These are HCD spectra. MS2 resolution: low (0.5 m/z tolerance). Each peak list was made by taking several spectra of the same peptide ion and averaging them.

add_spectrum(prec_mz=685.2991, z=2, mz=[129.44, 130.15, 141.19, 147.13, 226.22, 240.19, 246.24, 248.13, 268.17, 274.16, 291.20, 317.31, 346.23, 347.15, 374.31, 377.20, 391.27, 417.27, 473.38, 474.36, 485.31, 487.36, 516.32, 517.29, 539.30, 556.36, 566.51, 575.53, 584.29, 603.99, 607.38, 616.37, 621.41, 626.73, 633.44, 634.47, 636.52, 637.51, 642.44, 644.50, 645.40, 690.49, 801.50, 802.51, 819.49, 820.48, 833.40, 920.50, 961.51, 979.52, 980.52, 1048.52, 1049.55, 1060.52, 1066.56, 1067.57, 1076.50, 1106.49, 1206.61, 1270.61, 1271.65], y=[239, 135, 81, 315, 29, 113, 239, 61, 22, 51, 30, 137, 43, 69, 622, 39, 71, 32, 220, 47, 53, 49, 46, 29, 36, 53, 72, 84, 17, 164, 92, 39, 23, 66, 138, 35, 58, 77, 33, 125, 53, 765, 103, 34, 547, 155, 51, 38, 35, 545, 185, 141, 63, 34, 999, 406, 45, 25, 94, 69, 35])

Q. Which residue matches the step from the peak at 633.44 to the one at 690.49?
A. They sit 57.05 apart, and that matches glycine (G) (residue mass 57.02).

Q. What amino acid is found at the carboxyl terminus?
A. Lysine, symbol K.

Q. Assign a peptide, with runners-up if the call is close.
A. VGM(ox)SC(cam)EGC(cam)VGAVK (99%)

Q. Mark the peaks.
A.
m/z 130.15: y_1-NH3
m/z 147.13: y_1
m/z 246.24: y_2
m/z 317.31: y_3
m/z 374.31: y_4
m/z 391.27: b_4
m/z 473.38: y_5
m/z 474.36: y_5 isotope
m/z 607.38: y_11 2+
m/z 616.37: y_6-NH3
m/z 633.44: y_6
m/z 634.47: y_6 isotope
m/z 690.49: y_7
m/z 801.50: y_8-H2O
m/z 819.49: y_8
m/z 820.48: y_8 isotope
m/z 961.51: y_9-H2O
m/z 979.52: y_9
m/z 980.52: y_9 isotope
m/z 1048.52: y_10-H2O
m/z 1066.56: y_10
m/z 1067.57: y_10 isotope
m/z 1106.49: b_11-H2O
m/z 1270.61: y_12
m/z 1271.65: y_12 isotope